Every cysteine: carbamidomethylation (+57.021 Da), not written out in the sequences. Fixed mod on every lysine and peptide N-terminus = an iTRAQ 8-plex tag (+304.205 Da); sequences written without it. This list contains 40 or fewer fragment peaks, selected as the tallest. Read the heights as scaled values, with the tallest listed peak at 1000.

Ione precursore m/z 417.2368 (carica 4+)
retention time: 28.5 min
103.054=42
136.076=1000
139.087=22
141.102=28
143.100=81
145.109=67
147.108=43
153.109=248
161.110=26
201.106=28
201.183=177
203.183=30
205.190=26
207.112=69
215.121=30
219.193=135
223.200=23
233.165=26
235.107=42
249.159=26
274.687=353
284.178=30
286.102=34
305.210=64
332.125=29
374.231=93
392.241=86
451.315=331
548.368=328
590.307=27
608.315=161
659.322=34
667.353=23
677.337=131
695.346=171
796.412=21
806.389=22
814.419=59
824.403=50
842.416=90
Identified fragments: 451.32 -> y1, 548.37 -> y2, 274.69 -> y2^2+, 392.24 -> b1, 608.32 -> b3, 695.35 -> b4, 842.42 -> b5, 590.31 -> b3-18, 677.34 -> b4-18, 824.40 -> b5-18, 667.35 -> a4, 814.42 -> a5, 207.11 -> int(SF-28), 235.11 -> int(SF), 136.08 -> Imm-Y, 305.21 -> intact tag
Top hit: STDSFLYPK
ID confidence: confident
Elemental formula: C63[13C]14H120N16[15N]2O22; Calculated mass: 1664.9235 Da; Share of listed intensity explained: 69%; Bond coverage: 6 of 8; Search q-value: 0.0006; Precursor neutral mass: 1664.918 Da

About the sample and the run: Proteins were subjected to digestion with trypsin. MS/MS acquired on Q Exactive.